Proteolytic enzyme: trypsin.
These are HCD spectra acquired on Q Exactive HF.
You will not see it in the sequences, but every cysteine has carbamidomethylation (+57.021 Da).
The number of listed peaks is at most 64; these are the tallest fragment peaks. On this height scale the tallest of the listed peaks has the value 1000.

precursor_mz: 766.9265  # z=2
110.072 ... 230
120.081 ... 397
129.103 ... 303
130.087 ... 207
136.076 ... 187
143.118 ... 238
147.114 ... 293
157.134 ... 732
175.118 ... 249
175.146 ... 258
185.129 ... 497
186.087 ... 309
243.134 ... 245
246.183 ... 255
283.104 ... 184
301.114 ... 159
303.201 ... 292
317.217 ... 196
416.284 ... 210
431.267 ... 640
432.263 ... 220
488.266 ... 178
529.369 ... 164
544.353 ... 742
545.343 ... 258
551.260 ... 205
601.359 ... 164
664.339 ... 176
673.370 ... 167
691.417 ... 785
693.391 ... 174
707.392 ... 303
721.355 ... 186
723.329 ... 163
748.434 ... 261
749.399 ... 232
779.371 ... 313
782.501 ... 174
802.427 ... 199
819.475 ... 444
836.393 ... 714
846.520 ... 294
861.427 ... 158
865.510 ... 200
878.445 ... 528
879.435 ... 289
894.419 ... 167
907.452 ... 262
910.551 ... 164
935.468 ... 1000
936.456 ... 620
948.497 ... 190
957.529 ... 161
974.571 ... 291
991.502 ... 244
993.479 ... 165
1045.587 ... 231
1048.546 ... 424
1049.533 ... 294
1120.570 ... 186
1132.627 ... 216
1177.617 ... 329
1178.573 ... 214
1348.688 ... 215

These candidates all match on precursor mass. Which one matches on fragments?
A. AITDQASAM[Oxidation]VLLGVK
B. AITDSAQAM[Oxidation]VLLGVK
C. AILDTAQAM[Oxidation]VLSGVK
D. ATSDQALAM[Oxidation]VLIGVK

B, peptide AITDSAQAM[Oxidation]VLLGVK. Matched b and y ions by option: 9 for A, 11 for B, 5 for C and 6 for D.

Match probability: 99%
What each peak is: 147.114 is y1; 246.183 is y2; 303.201 is y3; 416.284 is y4; 529.369 is y5; 846.520 is y8; 974.571 is y9; 1045.587 is y10; 1132.627 is y11; 1348.688 is y13; 185.129 is b2; 129.103 is y1-H2O; 130.087 is y1-NH3; 957.529 is y9-NH3; 157.134 is a2